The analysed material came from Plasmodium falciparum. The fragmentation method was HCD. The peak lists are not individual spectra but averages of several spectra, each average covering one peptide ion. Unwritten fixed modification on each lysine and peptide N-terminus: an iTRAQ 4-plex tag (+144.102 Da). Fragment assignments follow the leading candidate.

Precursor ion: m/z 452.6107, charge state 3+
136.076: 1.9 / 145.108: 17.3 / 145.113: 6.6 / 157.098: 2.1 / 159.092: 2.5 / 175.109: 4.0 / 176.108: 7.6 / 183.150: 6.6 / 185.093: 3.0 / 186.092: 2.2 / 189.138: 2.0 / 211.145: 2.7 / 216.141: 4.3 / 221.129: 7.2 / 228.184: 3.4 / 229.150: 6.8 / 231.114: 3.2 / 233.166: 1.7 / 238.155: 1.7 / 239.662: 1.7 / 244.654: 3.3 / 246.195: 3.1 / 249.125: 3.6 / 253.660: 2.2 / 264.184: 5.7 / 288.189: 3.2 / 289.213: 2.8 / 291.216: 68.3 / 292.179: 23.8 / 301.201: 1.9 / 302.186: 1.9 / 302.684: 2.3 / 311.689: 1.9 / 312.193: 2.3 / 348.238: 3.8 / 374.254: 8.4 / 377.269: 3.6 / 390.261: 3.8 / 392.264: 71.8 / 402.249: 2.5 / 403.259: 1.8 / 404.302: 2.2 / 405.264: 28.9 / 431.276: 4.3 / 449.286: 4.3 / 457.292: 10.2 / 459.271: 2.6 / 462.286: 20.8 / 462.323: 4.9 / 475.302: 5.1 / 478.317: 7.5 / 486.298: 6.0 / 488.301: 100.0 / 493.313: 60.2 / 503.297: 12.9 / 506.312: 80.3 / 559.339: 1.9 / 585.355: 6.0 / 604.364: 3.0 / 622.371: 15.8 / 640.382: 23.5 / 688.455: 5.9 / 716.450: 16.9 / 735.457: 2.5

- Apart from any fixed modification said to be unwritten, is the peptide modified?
  No modification to report.

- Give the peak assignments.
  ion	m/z
b3-H2O	488.301
b3	506.312
y2	392.264
y1	291.216
y3	493.313
b2	405.264
b1	292.179
y4	640.382
whole tag	145.108
b5	716.450
y4-H2O	622.371
y2-H2O	374.254
a3	478.317
int. FT-CO	221.129
int. PL-CO	183.150
b4-H2O	585.355
a5	688.455
a1	264.184
y3-H2O	475.302
a2	377.269
int. FT	249.125
int. FT-H2O	231.114
int. PL	211.145
y5-H2O	735.457
int. LTP	312.193
y4-H2O^2	311.689
y3-H2O^2	238.155

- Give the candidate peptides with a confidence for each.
  FLTPLFTTK
ID confidence: confident, 99%
Alternative assignments: none

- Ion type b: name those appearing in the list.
  b1, b2, b3 and b5.